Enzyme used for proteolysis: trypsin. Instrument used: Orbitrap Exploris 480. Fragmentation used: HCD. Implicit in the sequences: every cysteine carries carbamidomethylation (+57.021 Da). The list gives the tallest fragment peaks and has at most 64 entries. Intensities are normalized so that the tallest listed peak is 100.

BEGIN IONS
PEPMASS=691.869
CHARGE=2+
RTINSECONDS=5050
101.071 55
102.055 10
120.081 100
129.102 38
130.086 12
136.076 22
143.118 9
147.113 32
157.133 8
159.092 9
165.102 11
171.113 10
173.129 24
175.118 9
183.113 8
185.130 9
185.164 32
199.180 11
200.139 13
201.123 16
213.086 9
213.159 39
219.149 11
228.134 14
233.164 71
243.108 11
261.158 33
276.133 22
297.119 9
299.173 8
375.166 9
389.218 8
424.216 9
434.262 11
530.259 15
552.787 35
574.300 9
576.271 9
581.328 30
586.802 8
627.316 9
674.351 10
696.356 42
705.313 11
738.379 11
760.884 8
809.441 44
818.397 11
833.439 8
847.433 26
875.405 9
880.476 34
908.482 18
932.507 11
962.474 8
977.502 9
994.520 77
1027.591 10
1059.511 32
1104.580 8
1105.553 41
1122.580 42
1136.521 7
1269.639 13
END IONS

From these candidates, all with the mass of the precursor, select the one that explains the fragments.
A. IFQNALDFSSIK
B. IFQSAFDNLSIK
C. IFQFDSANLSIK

A, i.e. IFQNALDFSSIK. Number of matched b and y ions: 12 for A, 6 for B and 6 for C.

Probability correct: 99%
Peak assignments: 101.071 is immonium Q; 120.081 is immonium F; 129.102 is y1-H2O+; 130.086 is y1-NH3+; 147.113 is y1+; 157.133 is internal AL-CO; 173.129 is internal SI-CO; 183.113 is internal SI-H2O; 185.130 is internal AL; 201.123 is internal SI; 233.164 is a2+; 243.108 is internal QN; 261.158 is b2+; 276.133 is internal FQ; 299.173 is internal NAL; 389.218 is b3+; 434.262 is y4+; 552.787 is y10-H2O++; 574.300 is b5+; 581.328 is y5+; 696.356 is y6+; 809.441 is y7+; 880.476 is y8+; 977.502 is y9-NH3+; 994.520 is y9+; 1122.580 is y10+; 1269.639 is y11+